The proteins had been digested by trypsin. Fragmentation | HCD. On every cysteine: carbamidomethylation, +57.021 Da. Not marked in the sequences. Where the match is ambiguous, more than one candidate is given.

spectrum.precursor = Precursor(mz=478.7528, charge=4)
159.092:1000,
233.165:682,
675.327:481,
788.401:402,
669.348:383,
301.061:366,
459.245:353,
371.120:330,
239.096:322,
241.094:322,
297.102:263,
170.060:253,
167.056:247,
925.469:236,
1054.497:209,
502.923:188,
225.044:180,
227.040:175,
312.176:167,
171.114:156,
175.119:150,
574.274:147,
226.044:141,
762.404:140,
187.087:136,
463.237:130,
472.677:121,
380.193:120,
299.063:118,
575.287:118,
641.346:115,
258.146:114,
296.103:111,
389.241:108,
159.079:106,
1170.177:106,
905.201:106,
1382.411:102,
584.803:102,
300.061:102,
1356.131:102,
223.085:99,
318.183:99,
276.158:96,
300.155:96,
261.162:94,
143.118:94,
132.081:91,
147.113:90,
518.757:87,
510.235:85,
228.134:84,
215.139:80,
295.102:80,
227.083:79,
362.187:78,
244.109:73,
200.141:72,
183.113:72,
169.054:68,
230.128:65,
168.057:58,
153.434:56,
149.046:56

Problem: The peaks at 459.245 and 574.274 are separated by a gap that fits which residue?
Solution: Gap 115.029: aspartate (D), residue mass 115.027.

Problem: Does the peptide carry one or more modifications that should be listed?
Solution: No.

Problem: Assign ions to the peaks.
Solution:
- y1 +R, 175.119
- y2 +H, 312.176
- y3 +F, 459.245
- y3 2+, 230.128
- y4 +D, 574.274
- y5 +T, 675.327
- y6 +L, 788.401
- y7 +H, 925.469
- y7 2+, 463.237
- y8 +E, 1054.497
- y11 2+ +GLL, 669.348
- y12 2+ +W, 762.404
- b2 +FL, 261.162
- b3 +G, 318.183
- b5 +AW, 575.287
- y8-H2O 2+, 518.757
- a2, 233.165
- int. LG-CO, 143.118
- int. LG, 171.114
- int. LT, 215.139
- int. WG, 244.109
- int. LEH, 380.193
- imm(W), 159.092

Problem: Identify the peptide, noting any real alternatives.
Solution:
1. FLGAWGLLEHLTDFHR | near certain, 99%

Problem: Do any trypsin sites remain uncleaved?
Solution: Zero.

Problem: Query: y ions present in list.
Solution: y1, y2, y3, y4, y5, y6, y7, y8, y11 and y12.

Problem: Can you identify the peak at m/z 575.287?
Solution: Assignment for m/z 575.287: b5, i.e. the first 5 residues (FLGAW), charge 1+.